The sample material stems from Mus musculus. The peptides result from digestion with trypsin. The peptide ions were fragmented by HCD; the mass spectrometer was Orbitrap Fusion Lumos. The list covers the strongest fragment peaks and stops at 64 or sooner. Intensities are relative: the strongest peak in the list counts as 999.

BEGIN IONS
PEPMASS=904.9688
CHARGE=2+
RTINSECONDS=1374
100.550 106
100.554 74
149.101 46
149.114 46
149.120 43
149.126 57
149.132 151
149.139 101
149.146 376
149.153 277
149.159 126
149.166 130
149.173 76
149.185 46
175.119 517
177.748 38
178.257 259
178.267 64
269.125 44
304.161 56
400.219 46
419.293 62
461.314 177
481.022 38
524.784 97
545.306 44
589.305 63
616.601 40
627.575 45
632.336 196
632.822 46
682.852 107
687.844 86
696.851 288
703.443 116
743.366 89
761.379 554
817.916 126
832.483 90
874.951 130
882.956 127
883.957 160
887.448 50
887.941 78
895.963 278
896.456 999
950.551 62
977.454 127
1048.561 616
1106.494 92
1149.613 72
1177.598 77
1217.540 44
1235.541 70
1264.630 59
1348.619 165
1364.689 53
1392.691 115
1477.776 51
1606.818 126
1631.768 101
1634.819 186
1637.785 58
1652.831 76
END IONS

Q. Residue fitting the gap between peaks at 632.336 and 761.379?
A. The interval measures 129.043 and matches glutamate (E), residue mass 129.043.

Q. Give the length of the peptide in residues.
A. 12 residues.

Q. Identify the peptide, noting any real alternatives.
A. (tmtpro)-RLEETDESQLER (99%)

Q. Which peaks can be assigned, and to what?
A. [(896.456, "prec-NH3^2"), (1048.561, "b6"), (761.379, "y6"), (175.119, "y1"), (696.851, "b9^2"), (895.963, "prec-H2O^2"), (632.336, "y5"), (1634.819, "b11"), (461.314, "b1"), (1348.619, "y11"), (977.454, "y8"), (817.916, "b11^2"), (1606.818, "a11"), (703.443, "b3"), (1392.691, "b9"), (524.784, "b6^2"), (1106.494, "y9"), (832.483, "b4"), (743.366, "y6-H2O"), (687.844, "b9-H2O^2"), (1177.598, "b7"), (1149.613, "a7"), (1235.541, "y10"), (589.305, "b7^2"), (1264.630, "b8"), (304.161, "y2"), (1364.689, "a9"), (400.219, "y3-NH3"), (632.822, "b8^2"), (1217.540, "y10-H2O"), (545.306, "y4")]

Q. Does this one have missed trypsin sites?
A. The missed-cleavage count is 1, with no cut after R1.

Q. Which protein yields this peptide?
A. Titin (Ttn, A2ASS6), residues 1448 to 1459.

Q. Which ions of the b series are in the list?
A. b1, b3, b4, b6, b7, b8, b9 and b11.